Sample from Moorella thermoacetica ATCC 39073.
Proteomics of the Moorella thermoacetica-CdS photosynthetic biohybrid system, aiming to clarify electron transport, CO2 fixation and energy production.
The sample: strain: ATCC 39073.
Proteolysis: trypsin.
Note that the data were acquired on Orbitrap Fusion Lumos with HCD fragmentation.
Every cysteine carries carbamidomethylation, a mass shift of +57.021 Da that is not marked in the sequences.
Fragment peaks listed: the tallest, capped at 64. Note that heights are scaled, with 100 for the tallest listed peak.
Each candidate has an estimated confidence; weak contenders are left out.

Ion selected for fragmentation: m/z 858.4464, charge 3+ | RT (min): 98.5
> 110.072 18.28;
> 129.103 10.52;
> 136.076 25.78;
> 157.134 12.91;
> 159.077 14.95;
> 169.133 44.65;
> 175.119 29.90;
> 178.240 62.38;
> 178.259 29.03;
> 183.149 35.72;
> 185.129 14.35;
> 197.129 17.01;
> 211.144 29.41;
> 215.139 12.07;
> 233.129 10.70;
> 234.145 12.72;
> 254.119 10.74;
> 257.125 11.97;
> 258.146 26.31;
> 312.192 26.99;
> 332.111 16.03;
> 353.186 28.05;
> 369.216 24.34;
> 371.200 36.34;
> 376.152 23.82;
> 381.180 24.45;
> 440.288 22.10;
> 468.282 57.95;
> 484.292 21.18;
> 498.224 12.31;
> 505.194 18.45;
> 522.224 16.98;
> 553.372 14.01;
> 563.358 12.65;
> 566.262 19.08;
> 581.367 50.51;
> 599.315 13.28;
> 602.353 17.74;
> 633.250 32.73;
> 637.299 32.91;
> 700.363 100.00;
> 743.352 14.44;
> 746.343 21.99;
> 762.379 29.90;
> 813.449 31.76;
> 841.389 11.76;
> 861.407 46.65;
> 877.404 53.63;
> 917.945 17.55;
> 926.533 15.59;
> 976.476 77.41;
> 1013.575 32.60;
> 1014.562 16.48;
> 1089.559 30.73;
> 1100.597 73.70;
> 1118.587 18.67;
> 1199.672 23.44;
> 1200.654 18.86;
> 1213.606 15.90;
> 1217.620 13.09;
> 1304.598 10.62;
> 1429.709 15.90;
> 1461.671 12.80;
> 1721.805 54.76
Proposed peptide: TGIPLTGVIPYDEQIVDYDIHSK - 99%
PTMs: none; Elemental formula: C117H181N27O38; Error: +4.4 ppm; Explained intensity: 43%; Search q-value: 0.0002; Precursor neutral mass: 2572.317 Da; Stretches of unproven order: T1-G2, I3-P4, L5-V8, P10-E13, S22-K23
Identified fragments: 234.145 is y2 | 371.200 is y3 | 484.292 is y4 | 599.315 is y5 | 762.379 is y6 | 877.404 is y7 | 976.476 is y8 | 1089.559 is y9 | 1217.620 is y10 | 1721.805 is y14 | 861.407 is y14++ | 917.945 is y15++ | 159.077 is b2 | 369.216 is b4 | 129.103 is y1-H2O | 258.146 is int TGV | 312.192 is int PLT | 376.152 is int PYD | 468.282 is int PLTGV | 505.194 is int PYDE | 581.367 is int PLTGVI | 633.250 is int PYDEQ | 110.072 is immonium H | 136.076 is immonium Y